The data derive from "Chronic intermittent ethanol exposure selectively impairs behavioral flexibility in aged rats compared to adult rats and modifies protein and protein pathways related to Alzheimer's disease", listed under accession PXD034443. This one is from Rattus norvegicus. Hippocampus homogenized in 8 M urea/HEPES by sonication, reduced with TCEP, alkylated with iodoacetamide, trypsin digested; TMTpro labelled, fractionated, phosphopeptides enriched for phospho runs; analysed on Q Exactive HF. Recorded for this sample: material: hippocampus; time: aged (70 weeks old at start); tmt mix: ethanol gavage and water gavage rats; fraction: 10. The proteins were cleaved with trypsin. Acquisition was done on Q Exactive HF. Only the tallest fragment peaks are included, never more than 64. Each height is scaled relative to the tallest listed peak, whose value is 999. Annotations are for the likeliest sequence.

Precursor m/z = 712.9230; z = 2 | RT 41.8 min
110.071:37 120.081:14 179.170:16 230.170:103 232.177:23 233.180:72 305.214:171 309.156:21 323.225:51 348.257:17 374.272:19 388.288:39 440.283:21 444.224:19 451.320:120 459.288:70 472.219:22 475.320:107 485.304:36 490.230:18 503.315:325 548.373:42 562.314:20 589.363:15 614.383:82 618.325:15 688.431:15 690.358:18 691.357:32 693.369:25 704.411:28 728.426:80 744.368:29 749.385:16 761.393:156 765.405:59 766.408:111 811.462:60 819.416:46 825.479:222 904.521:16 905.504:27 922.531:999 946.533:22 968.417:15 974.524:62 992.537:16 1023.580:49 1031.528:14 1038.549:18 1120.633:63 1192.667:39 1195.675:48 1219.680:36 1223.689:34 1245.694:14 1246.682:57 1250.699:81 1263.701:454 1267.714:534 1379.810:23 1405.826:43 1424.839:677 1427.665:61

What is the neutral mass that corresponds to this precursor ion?
1423.831 Da = 2 × (m/z − 1.00728).

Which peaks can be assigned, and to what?
451.320 → y1
614.383 → y2
728.426 → y3
825.479 → y4
922.531 → y5
1023.580 → y6
503.315 → b2
811.462 → b5
974.524 → b6
905.504 → y5-NH3
485.304 → b2-H2O
374.272 → a1
475.320 → a2
946.533 → a6
704.411 → p-NH3++
1424.839 → p
309.156 → internal-PPN
472.219 → internal-PPNY
305.214 → intact tag

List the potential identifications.
#1 [TMTpro]-PTPPNYK[TMTpro], confident, 99%